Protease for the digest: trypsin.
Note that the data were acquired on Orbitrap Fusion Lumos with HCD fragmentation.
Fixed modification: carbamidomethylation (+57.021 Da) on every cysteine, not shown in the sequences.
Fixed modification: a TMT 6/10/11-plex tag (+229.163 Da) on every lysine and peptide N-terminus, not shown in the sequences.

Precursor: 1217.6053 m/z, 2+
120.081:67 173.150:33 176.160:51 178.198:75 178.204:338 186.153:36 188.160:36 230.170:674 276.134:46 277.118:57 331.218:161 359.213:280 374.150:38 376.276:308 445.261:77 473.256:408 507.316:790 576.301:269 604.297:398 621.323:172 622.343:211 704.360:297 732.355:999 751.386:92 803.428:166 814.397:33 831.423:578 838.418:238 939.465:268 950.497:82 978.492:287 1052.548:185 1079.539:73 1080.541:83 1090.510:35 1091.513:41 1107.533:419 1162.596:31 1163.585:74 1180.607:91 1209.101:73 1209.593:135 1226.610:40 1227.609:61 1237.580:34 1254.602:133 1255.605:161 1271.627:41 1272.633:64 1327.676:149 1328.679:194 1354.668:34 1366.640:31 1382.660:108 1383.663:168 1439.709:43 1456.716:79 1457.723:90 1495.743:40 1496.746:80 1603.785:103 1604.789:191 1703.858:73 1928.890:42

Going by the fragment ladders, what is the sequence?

The precursor has m/z 1217.6053 and charge 2+, which gives a neutral mass of 2433.196 Da.

y series, C-terminal end first, starting from the mass of water plus a proton (19.018):
y1 376.276: +357.258 = K(+229.16)
y2 507.316: +131.040 = M
y3 622.343: +115.027 = D
y4 751.386: +129.043 = E
y5 838.418: +87.032 = S
y6 939.465: +101.047 = T
y7 1052.548: +113.083 = L/I
y8 1180.607: +128.059 = Q
y9 1327.676: +147.069 = F
y10 1456.716: +129.040 = E
y11 1603.785: +147.069 = F
From the final y ion to the full peptide (MH+): 830.42 = an unresolved gap

Reading from the N-terminal end, the b series starts at a proton (1.007):
b1 359.213: +358.206 = E with the terminal +229.16
b2 473.256: +114.043 = N
b3 604.297: +131.041 = M
b4 732.355: +128.058 = Q
b5 831.423: +99.068 = V
b6 978.492: +147.069 = F
b7 1107.533: +129.041 = E
b8 1254.602: +147.069 = F
b9 1382.660: +128.058 = Q
b10 1495.743: +113.083 = L/I

Calculated mass 2433.196 Da; matched peptide ENMQVFEFQLTSEDMK. These steps cannot tell L from I.

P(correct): 99%
Annotation: 376.276 [y1 +K], 507.316 [y2 +M], 622.343 [y3 +D], 751.386 [y4 +E], 838.418 [y5 +S], 939.465 [y6 +T], 1052.548 [y7 +L], 1180.607 [y8 +Q], 1327.676 [y9 +F], 1456.716 [y10 +E], 1603.785 [y11 +F], 359.213 [b1 +E], 473.256 [b2 +N], 604.297 [b3 +M], 732.355 [b4 +Q], 831.423 [b5 +V], 978.492 [b6 +F], 1107.533 [b7 +E], 1254.602 [b8 +F], 1382.660 [b9 +Q], 1495.743 [b10 +L], 1162.596 [y8-H2O], 1163.585 [y8-NH3], 814.397 [b5-NH3], 1090.510 [b7-NH3], 1237.580 [b8-NH3], 331.218 [a1], 445.261 [a2], 576.301 [a3], 704.360 [a4], 803.428 [a5], 950.497 [a6], 1079.539 [a7], 1226.610 [a8], 1354.668 [a9], 1209.101 [precursor-NH3++], 276.134 [internal FQ], 277.118 [internal FE], 374.150 [internal NMQ], 120.081 [immonium F], 230.170 [tag ion], 1080.541 [a7 isotope], 1091.513 [b7-NH3 isotope], 1209.593 [precursor-NH3++ isotope], 1227.609 [a8 isotope], 1255.605 [b8 isotope], 1328.679 [y9 isotope], 1383.663 [b9 isotope], 1457.723 [y10 isotope], 1604.789 [y11 isotope]